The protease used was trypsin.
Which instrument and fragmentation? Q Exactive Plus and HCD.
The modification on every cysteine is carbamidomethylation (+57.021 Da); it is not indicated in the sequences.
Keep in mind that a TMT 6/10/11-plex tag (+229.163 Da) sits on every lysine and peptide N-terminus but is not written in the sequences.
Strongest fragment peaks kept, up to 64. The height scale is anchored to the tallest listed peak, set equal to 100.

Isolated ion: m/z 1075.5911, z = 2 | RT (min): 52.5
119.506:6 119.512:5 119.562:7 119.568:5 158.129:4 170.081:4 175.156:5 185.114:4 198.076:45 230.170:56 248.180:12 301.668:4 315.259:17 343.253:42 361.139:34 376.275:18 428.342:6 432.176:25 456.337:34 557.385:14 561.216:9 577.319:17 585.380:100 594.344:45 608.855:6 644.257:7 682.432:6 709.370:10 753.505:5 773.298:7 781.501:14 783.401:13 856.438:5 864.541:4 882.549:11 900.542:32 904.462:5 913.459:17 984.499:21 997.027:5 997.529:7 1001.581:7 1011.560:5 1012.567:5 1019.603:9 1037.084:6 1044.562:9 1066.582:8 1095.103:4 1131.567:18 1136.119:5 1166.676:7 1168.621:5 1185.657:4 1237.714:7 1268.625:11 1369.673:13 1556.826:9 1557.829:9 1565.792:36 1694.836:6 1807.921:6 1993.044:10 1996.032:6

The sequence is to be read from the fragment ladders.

With m/z 1075.5911 and charge 2+, the precursor has a neutral mass of 2149.168 Da.

The y ions, taken from the C-terminus, build up from water plus a proton (19.018):
y1 376.275: +357.257 = K(+229.16)
y? 594.344: +218.069 = tentatively A + M(+15.99), or M + S, order unknown
y? 709.370: +115.026 = D
y? 856.438: +147.068 = F
y? 913.459: +57.021 = G
y? 984.499: +71.040 = A
y? 1131.567: +147.068 = F
y? 1268.625: +137.058 = H
y? 1369.673: +101.048 = T
y? 1565.792: +196.119 = tentatively P + V, order unknown
y? 1694.836: +129.044 = E
y? 1807.921: +113.085 = L/I
Remainder from the last y ion to MH+: 342.25 = L/I with the terminal +229.16

Beginning at a proton (1.007), read the b ions from the N-terminus:
b1 343.253: +342.246 = L/I with the terminal +229.16
b2 456.337: +113.084 = L/I
b3 585.380: +129.043 = E
b4 682.432: +97.052 = P
b5 781.501: +99.069 = V
b6 882.549: +101.048 = T
b7 1019.603: +137.054 = H
b8 1166.676: +147.073 = F
b9 1237.714: +71.038 = A
b? 1556.826: +319.112 = a gap (residues unknown)
Last b ion to MH+ minus water: 575.34 = a gap (residues unknown)

Sequence with mass gaps: LLEPVTHFAGFD<218.069>K. Leu and Ile weigh the same, so both are written L.

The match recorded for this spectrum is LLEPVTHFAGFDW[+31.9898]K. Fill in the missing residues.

W[+31.9898] weighs 218.069, for the gap of 218.069.
Total: 2149.161 Da calculated, 2149.168 Da from the precursor.

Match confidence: 90%
Ions assigned: 230.170 [tag ion]; 315.259 [a1]; 343.253 [b1]; 376.275 [y1]; 428.342 [a2]; 456.337 [b2]; 557.385 [a3]; 577.319 [y2-NH3]; 585.380 [b3]; 594.344 [y2]; 682.432 [b4]; 709.370 [y3]; 753.505 [a5]; 781.501 [b5]; 783.401 [y11++]; 856.438 [y4]; 864.541 [b6-H2O]; 882.549 [b6]; 904.462 [y13++]; 913.459 [y5]; 984.499 [y6]; 1019.603 [b7]; 1066.582 [p-H2O++]; 1131.567 [y7]; 1166.676 [b8]; 1237.714 [b9]; 1268.625 [y8]; 1369.673 [y9]; 1556.826 [b12]; 1557.829 [b12 isotope]; 1565.792 [y11]; 1694.836 [y12]; 1807.921 [y13]